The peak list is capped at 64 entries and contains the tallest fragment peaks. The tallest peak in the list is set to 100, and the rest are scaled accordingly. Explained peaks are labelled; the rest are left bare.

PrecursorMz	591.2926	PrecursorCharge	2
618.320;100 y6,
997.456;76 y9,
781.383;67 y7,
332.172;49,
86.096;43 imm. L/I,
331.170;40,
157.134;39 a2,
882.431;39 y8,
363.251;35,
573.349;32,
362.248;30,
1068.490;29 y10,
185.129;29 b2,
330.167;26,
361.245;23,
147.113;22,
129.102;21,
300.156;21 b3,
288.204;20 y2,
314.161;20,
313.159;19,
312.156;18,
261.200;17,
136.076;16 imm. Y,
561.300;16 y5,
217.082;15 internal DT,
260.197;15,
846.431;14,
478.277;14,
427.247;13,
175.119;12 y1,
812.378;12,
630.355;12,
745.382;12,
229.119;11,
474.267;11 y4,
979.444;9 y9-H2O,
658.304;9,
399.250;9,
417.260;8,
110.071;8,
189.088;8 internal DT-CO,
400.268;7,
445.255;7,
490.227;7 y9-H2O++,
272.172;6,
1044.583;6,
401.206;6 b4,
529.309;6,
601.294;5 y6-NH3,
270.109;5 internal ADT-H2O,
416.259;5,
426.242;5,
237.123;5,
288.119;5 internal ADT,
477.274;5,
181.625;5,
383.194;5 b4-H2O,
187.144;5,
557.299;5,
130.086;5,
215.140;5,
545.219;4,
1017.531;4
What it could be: {"LADTYGSGELR": 0.99}
Modifications: none; Error: -1.5 ppm; Matched intensity: 50%; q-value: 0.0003; Residues whose order the peaks leave open: G8-E9

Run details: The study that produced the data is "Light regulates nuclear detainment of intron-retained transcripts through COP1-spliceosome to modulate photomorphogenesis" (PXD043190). The sample derives from Arabidopsis thaliana. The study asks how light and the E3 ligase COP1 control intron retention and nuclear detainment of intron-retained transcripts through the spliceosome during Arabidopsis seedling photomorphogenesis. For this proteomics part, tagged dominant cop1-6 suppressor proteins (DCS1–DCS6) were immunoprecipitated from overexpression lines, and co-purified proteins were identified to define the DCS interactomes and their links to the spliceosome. Sample details: genotype: DCS2 overexpression (YFP tag); treatment: immunoprecipitation bait DCS2 (YFP tag). enzyme=trypsin. The mass spectrometer used was Orbitrap Fusion, with HCD as the fragmentation method.